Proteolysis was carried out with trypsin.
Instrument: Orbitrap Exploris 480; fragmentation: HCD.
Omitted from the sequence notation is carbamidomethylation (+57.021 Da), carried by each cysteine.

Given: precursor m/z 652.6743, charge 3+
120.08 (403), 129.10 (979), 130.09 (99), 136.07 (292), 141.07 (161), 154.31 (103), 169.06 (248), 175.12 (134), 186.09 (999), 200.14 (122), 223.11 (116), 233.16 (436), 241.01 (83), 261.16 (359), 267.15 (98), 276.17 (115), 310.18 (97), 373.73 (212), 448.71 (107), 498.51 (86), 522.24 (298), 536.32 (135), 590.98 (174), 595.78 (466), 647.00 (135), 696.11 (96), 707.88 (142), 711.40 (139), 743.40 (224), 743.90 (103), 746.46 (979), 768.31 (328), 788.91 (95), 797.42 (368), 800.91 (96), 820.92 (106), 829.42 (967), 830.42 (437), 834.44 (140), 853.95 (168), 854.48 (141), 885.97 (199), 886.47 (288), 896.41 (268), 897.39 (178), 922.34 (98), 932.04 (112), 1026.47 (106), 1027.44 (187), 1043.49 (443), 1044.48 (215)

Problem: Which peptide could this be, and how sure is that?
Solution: ANIGDAHAM[Oxidation]GQKPITFIR, near certain

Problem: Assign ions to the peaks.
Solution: 175.12: y1, 536.32: y4, 746.46: y6, 373.73: y6++, 707.88: y12++, 743.40: y13++, 800.91: y14++, 829.42: y15++, 885.97: y16++, 590.98: y16+++, 186.09: b2, 897.39: b9, 711.40: y13-CH4SO++, 797.42: y15-CH4SO++, 820.92: y15-NH3++, 169.06: b2-NH3, 647.00: precursor-NH3+++, 120.08: imm F, 886.47: y16++ isotope